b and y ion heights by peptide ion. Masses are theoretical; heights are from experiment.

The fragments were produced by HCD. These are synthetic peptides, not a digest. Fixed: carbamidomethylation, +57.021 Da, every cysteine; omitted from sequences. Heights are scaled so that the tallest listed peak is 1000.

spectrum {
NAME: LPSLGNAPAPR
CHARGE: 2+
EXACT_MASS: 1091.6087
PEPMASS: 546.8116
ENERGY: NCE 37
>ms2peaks
[175.119, 30] y1
[211.144, 160] b2
[256.153, 10] y5^2
[272.172, 90] y2
[298.176, 190] b3
[343.209, 30] y3
[411.260, 20] b4
[440.262, 580] y4
[490.270, 380] y10^2
[511.299, 210] y5
[625.342, 210] y6
[682.363, 890] y7
[795.447, 460] y8
[882.479, 1000] y9
[979.532, 190] y10
}

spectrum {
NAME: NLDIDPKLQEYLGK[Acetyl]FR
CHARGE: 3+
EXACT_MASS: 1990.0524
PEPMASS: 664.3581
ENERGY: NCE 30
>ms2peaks
[175.119, 20] y1
[228.134, 300] b2
[322.187, 40] y2
[331.703, 10] y5^2
[343.161, 130] b3
[456.245, 20] b4
[492.293, 20] y3
[549.314, 260] y4
[571.272, 20] b5
[662.398, 180] y5
[710.901, 1000] y11^2
[768.414, 70] y12^2
[824.956, 70] y13^2
[825.462, 220] y6
[882.470, 380] y14^2
[939.012, 10] y15^2
[954.504, 90] y7
[1082.563, 110] y8
[1166.605, 10] b10
[1195.647, 100] y9
[1420.795, 10] y11
}

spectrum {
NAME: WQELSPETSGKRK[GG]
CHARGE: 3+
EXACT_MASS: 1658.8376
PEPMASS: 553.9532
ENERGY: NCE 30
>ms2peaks
[261.156, 30] y1
[315.145, 170] b2
[345.206, 30] y5^2
[395.730, 90] y6^2
[417.257, 40] y2
[444.188, 50] b3
[460.251, 30] y7^2
[508.778, 790] y8^2
[552.294, 670] y9^2
[602.373, 60] y4
[608.836, 320] y10^2
[673.357, 1000] y11^2
[689.405, 70] y5
[700.352, 40] b12^2
[737.386, 290] y12^2
[790.453, 110] y6
[919.496, 50] y7
[1016.548, 220] y8
[1103.580, 80] y9
}

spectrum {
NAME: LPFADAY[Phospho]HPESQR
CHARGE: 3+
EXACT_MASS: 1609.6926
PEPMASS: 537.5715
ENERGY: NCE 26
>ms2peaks
[211.144, 154] b2
[308.656, 180] y5^2
[358.213, 26] b3
[390.210, 51] y3
[498.205, 77] b8^2
[498.700, 51] y7^2
[519.252, 26] y4
[534.219, 154] y8^2
[591.732, 333] y9^2
[616.305, 256] y5
[627.251, 718] y10^2
[700.785, 1000] y11^2
[749.312, 410] y12^2
[753.364, 51] y6
[995.402, 26] b8
}

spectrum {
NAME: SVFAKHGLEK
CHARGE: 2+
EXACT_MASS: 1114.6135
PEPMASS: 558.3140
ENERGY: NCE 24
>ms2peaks
[147.113, 171] y1
[187.108, 214] b2
[276.155, 57] y2
[334.176, 143] b3
[405.213, 114] b4
[446.261, 114] y4
[465.264, 1000] y8^2
[485.261, 43] b9^2
[514.798, 43] y9^2
[533.308, 43] b5
[583.320, 357] y5
[711.415, 157] y6
[782.452, 214] y7
[840.473, 43] b8
[929.520, 529] y8
[969.515, 157] b9
}

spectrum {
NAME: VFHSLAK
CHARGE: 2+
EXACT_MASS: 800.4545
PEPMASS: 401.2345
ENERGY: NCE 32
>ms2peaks
[147.113, 500] y1
[218.150, 380] y2
[247.144, 90] b2
[278.166, 750] y5^2
[331.234, 270] y3
[351.700, 450] y6^2
[384.203, 240] b3
[418.266, 850] y4
[471.235, 150] b4
[555.325, 1000] y5
[584.319, 50] b5
[655.356, 40] b6
[702.393, 460] y6
}

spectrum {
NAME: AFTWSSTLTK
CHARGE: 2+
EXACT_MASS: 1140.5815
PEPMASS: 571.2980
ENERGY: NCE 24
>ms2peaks
[147.113, 52] y1
[219.113, 517] b2
[248.160, 69] y2
[320.160, 276] b3
[361.245, 34] y3
[411.721, 34] y7^2
[462.245, 466] y8^2
[462.292, 34] y4
[535.779, 86] y9^2
[549.324, 155] y5
[636.356, 724] y6
[822.436, 638] y7
[923.483, 1000] y8
}

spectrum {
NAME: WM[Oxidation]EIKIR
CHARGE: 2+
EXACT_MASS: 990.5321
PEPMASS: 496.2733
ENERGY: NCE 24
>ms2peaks
[175.119, 190] y1
[288.203, 120] y2
[329.716, 20] y5^2
[334.122, 320] b2
[403.234, 320] y6^2
[416.298, 180] y3
[463.165, 150] b3
[529.382, 240] y4
[576.249, 60] b4
[658.425, 1000] y5
[704.344, 20] b5
[805.460, 250] y6
[817.428, 70] b6
}